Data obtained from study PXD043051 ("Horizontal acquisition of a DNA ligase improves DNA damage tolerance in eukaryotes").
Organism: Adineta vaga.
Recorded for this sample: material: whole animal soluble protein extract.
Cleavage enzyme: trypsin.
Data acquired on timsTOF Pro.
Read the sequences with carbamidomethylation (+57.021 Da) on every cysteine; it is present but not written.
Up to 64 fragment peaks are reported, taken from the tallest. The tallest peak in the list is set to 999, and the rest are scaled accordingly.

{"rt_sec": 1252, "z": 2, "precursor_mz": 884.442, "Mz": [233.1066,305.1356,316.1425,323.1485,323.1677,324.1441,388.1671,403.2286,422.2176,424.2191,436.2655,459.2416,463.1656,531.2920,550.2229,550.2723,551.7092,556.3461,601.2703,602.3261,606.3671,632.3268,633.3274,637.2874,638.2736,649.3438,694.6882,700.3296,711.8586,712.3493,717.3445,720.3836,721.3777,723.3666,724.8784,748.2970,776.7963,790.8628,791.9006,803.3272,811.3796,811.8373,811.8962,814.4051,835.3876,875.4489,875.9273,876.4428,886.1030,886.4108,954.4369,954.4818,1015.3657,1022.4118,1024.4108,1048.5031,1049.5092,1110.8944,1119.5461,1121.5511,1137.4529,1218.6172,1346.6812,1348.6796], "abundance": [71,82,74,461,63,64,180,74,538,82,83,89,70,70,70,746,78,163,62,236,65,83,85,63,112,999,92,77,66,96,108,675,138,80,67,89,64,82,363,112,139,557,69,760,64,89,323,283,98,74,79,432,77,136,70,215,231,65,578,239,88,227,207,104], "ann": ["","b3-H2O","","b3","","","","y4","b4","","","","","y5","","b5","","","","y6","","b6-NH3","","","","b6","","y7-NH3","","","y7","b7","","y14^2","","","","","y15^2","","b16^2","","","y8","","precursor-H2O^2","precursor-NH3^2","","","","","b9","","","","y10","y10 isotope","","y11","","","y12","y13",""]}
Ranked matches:
1. ANHVQVAYAPDAQGAQK, probability 0.99
Molecular formula: C76H118N24O25
Calculated monoisotopic mass: 1766.8700 Da
Explained intensity: 65%
Bonds covered: 12 of 16
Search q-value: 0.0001
Measured neutral mass: 1766.869 Da